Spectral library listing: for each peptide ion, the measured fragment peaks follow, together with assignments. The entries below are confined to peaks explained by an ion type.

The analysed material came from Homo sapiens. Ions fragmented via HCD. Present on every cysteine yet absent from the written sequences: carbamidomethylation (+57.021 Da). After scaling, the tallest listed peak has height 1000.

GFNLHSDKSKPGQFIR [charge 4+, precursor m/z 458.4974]
158.09  47 <y1-17>
175.12  254 <y1>
177.10  716 <a2>
216.14  50 <internal-KS>
223.16  54 <internal-LH-28>
225.10  107 <internal-HS>
251.15  122 <internal-LH>
283.14  58 <internal-PGQ>
288.20  44 <y2>
340.13  48 <internal-HSD>
359.21  247 <y6(2+)>
435.27  120 <y3>
467.25  133 <y12(3+)>
543.30  90 <internal-PGQFI>
563.33  47 <y4>
620.35  432 <y5>
631.85  141 <y11(2+)>
700.38  202 <y12(2+)>
717.41  1000 <y6>
845.50  99 <y7>
932.54  143 <y8>
Estimated probability: 0.99

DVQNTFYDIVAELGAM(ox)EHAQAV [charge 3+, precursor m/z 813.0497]
120.08  243 <imm F>
136.08  215 <imm Y>
171.11  164 <y2-18>
187.11  1000 <a2>
189.12  256 <y2>
201.09  379 <internal-AE>
209.10  114 <internal-HA>
215.10  320 <b2>
216.10  132 <internal-NT>
243.11  187 <internal-QN>
279.10  115 <internal-YD>
300.15  140 <y3-17>
326.15  127 <internal-QNT-18>
343.16  258 <b3>
344.16  117 <internal-QNT>
426.17  215 <internal-FYD>
525.28  211 <y5>
540.24  123 <b5-18>
558.25  354 <b5>
654.32  121 <y6>
687.31  245 <b6-18>
705.32  153 <b6>
808.39  104 <y8-64>
854.38  143 <y8-18>
855.37  141 <y8-17>
865.42  242 <y9-64>
872.39  185 <y8>
929.41  583 <y9>
966.39  165 <b8-17>
978.50  118 <y10-64>
983.41  224 <b8>
1042.50  164 <y10>
1078.49  106 <b9-18>
1079.47  135 <b9-17>
1096.50  166 <b9>
1242.58  147 <y12>
Estimated probability: 0.99

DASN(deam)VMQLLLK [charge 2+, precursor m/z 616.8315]
147.11  229 <y1>
159.08  921 <a2>
187.07  712 <b2>
199.18  118 <internal-LL-28>
203.07  125 <internal-SN(deam)>
227.18  88 <internal-LL>
242.15  102 <internal-QL>
260.11  165 <internal-MQ>
260.20  293 <y2>
274.10  153 <b3>
302.13  136 <internal-SN(deam)V>
371.12  162 <b4-18>
373.19  195 <internal-MQL>
373.28  216 <y3>
389.13  290 <b4>
486.28  151 <internal-MQLL>
486.36  193 <y4>
488.20  86 <b5>
614.43  255 <y5>
745.47  1000 <y6>
844.54  469 <y7>
959.56  461 <y8>
1046.59  545 <y9>
Estimated probability: 0.99